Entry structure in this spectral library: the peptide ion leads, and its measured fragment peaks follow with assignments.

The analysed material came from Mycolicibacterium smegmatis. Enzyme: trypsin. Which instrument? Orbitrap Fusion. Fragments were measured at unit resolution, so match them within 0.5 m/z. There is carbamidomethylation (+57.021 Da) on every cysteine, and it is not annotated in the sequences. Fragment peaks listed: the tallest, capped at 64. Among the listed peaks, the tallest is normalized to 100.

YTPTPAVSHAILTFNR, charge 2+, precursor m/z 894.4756
add_peak(129.06, 17) / add_peak(130.14, 12) / add_peak(136.06, 18) / add_peak(159.10, 32) / add_peak(169.07, 20) / add_peak(171.01, 24)
add_peak(175.04, 21) (y1) / add_peak(185.12, 16) / add_peak(187.07, 12) / add_peak(199.11, 27) / add_peak(201.15, 17) / add_peak(214.08, 11)
add_peak(216.19, 12) / add_peak(225.34, 14) / add_peak(232.19, 14) / add_peak(237.15, 28) (a2) / add_peak(265.07, 21) (b2) / add_peak(268.09, 12)
add_peak(284.14, 26) / add_peak(294.30, 16) / add_peak(300.12, 11) / add_peak(343.09, 16) / add_peak(348.15, 13) / add_peak(353.17, 11)
add_peak(358.17, 13) / add_peak(367.19, 12) / add_peak(372.14, 13) / add_peak(391.10, 15) / add_peak(432.05, 12) / add_peak(486.41, 16) (y8++)
add_peak(530.22, 28) / add_peak(538.53, 17) / add_peak(576.58, 11) / add_peak(613.39, 15) (b6-H2O) / add_peak(622.49, 12) / add_peak(655.18, 18)
add_peak(658.52, 11) / add_peak(663.53, 100) (y12++) / add_peak(673.72, 14) / add_peak(685.75, 18) / add_peak(714.06, 14) (y13++) / add_peak(718.94, 23)
add_peak(735.58, 11) / add_peak(762.50, 16) (y14++) / add_peak(763.42, 15) (y6) / add_peak(766.22, 15) / add_peak(769.57, 11) / add_peak(787.98, 12)
add_peak(790.93, 12) / add_peak(809.36, 16) / add_peak(830.41, 50) / add_peak(834.55, 16) (y7) / add_peak(862.69, 14) / add_peak(902.44, 11)
add_peak(971.57, 18) (y8) / add_peak(982.14, 13) / add_peak(1034.01, 11) / add_peak(1042.16, 14) / add_peak(1058.61, 58) (y9) / add_peak(1059.56, 15) (y9 isotope)
add_peak(1146.96, 12) / add_peak(1157.85, 12) / add_peak(1206.73, 13) / add_peak(1325.75, 54) (y12)
Probability: 99%

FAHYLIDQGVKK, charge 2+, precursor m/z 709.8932
add_peak(129.11, 89) (y1-H2O) / add_peak(130.09, 18) / add_peak(143.09, 28) / add_peak(146.95, 18) (y1) / add_peak(171.03, 25) / add_peak(173.09, 18)
add_peak(175.10, 43) / add_peak(187.11, 51) / add_peak(199.08, 16) / add_peak(215.16, 29) / add_peak(235.20, 13) / add_peak(258.12, 24)
add_peak(275.25, 39) (y2) / add_peak(285.20, 16) / add_peak(286.15, 13) / add_peak(301.12, 31) / add_peak(338.15, 14) (b3-H2O) / add_peak(341.12, 14)
add_peak(356.25, 31) (b3) / add_peak(357.22, 16) / add_peak(359.19, 14) / add_peak(372.07, 15) / add_peak(382.27, 17) / add_peak(399.57, 23)
add_peak(402.84, 18) / add_peak(414.27, 24) (y4-NH3) / add_peak(416.43, 26) / add_peak(471.29, 31) / add_peak(473.48, 19) / add_peak(480.36, 31)
add_peak(487.28, 17) / add_peak(507.17, 17) / add_peak(515.60, 20) / add_peak(519.17, 23) (b4) / add_peak(530.32, 43) / add_peak(559.19, 22) (y5)
add_peak(574.40, 19) / add_peak(575.29, 27) / add_peak(591.94, 28) / add_peak(594.19, 20) / add_peak(600.96, 62) (y10++) / add_peak(617.34, 17)
add_peak(632.48, 24) (b5) / add_peak(635.40, 24) / add_peak(678.20, 20) / add_peak(690.32, 16) / add_peak(692.37, 20) / add_peak(701.34, 100) (prec-H2O++)
add_peak(702.14, 15) / add_peak(787.91, 16) / add_peak(819.39, 15) / add_peak(888.49, 33) / add_peak(900.53, 52) (y8) / add_peak(904.44, 19)
add_peak(946.52, 14) / add_peak(948.53, 20) / add_peak(952.53, 18) / add_peak(1045.61, 18) (b9) / add_peak(1059.56, 30) / add_peak(1060.49, 43)
add_peak(1063.77, 40) (y9) / add_peak(1064.62, 21) (y9 isotope) / add_peak(1116.57, 17) / add_peak(1170.77, 24)
Probability: 99%